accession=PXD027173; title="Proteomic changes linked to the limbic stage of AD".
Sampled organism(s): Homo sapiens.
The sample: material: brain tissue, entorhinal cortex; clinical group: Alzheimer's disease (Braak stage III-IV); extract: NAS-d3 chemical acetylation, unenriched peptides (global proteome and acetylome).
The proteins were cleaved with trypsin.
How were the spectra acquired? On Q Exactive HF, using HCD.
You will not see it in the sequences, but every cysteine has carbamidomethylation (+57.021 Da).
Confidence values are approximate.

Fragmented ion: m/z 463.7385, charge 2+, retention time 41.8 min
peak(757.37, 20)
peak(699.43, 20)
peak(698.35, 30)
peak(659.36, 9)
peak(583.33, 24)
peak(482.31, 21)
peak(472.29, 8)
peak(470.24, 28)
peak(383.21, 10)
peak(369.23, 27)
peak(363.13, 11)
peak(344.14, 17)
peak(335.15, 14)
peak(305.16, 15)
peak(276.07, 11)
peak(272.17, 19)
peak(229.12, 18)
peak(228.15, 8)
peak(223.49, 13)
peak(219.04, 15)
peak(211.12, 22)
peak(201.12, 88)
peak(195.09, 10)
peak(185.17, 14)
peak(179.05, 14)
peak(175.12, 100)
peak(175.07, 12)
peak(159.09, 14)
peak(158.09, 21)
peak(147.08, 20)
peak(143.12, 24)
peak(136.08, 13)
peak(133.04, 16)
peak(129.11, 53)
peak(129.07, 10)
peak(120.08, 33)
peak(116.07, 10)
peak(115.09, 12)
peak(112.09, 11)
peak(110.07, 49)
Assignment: DLDLSHAR (prob. 0.99)
Modifications: none; Chemical formula: C38H63N13O14; Calculated monoisotopic mass: 925.4617 Da; Bonds covered: 5 of 7; Protein match: Reelin (RELN, P78509); Protein positions: 2217-2224; Taxon: Homo sapiens; Precursor neutral mass: 925.462 Da
Marked peaks: 110.07 [imm. H], 112.09 [imm. R-NH3], 158.09 [y1-NH3], 175.12 [y1], 201.12 [a2], 228.15 [y2-H2O], 229.12 [b2], 344.14 [b3], 383.21 [y3], 470.24 [y4], 583.33 [y5], 698.35 [y6]